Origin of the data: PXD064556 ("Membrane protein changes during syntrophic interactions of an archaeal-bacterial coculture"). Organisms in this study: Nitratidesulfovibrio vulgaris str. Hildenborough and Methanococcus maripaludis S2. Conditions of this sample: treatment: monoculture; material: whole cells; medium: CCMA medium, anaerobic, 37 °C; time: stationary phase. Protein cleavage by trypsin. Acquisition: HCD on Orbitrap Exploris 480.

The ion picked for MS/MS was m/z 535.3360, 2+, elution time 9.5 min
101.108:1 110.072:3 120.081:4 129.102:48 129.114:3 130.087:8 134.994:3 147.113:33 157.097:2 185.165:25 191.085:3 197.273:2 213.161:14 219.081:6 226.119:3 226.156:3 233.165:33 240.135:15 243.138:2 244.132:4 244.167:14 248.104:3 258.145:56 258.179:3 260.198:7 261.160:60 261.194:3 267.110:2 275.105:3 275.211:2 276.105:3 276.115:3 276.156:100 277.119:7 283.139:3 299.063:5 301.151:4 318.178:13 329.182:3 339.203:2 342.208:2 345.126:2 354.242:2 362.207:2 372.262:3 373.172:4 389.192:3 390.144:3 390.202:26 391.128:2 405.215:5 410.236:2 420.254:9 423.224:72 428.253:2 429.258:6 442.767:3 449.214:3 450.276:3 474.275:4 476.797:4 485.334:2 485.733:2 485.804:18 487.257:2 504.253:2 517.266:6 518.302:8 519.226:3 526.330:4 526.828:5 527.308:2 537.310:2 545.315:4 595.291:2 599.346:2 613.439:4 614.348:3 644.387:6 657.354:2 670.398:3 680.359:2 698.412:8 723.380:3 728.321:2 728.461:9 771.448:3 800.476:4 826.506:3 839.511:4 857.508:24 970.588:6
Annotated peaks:
ion	m/z
K immonium	101.11
y1-H2O	129.10
y1-NH3	130.09
y1	147.11
a2	185.17
b2	213.16
y2-H2O	226.16
y2	244.17
b3	342.21
y3	372.26
internal-EDK	373.17
y7-H2O²⁺	420.25
y7²⁺	429.26
y8-H2O²⁺	476.80
y8²⁺	485.80
prec-H2O²⁺	526.33
prec-NH3²⁺	526.83
y5	613.44
b6	698.41
y6	728.46
b7	826.51
y7-H2O	839.51
y7	857.51
y8	970.59
Interpretation: VLEDKLKPK, probability 0.99
Mods: none; Precursor mass error: +2.9 ppm; Cleavages seen: 7 of 8; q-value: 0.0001; Taxon: Methanococcus maripaludis; Neutral mass: 1068.657 Da; Order not fixed by the main ion series: K5-L6
Probably co-isolated: ATVGVVAGGGRK (2+, m/z 536.32): b4 329.18, b5 428.25, y6 545.32, y7 644.39, y9 800.48